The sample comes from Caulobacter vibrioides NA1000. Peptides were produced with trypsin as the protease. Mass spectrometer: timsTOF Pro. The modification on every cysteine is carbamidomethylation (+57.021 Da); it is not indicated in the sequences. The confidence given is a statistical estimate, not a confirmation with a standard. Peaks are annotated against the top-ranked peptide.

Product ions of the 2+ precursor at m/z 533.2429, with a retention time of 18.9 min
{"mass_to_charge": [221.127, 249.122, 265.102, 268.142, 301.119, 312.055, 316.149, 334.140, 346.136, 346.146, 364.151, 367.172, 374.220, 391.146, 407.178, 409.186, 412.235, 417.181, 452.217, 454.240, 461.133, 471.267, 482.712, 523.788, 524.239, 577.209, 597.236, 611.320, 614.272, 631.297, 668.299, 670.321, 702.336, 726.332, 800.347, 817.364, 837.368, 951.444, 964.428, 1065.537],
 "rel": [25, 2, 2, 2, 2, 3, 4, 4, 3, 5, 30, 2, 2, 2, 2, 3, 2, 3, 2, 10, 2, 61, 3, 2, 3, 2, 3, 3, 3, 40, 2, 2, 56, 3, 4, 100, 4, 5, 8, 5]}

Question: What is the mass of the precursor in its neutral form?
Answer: 1064.471 Da = 2 × (m/z − 1.00728).

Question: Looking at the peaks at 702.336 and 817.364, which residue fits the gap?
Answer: Observed 115.028, residue mass 115.027, matched to aspartate (D).

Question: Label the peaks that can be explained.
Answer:
374.22 → y3 +AQR
471.27 → y4 +P
631.30 → y5 +C
316.15 → y5^2
702.34 → y6 +A
817.36 → y7 +D
409.19 → y7^2
964.43 → y8 +F
482.71 → y8^2
249.12 → b2 +TF
364.15 → b3 +D
454.24 → y4-NH3
614.27 → y5-NH3
800.35 → y7-NH3
346.14 → b3-H2O
417.18 → b4-H2O
577.21 → b5-H2O
221.13 → a2
524.24 → p-H2O^2
334.14 → internal-FDA

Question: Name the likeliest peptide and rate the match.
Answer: TFDACPAQR - almost certain

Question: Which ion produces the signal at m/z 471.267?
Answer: The peak at m/z 471.267 comes from y4, that is, the last 4 residues (PAQR), charge 1+.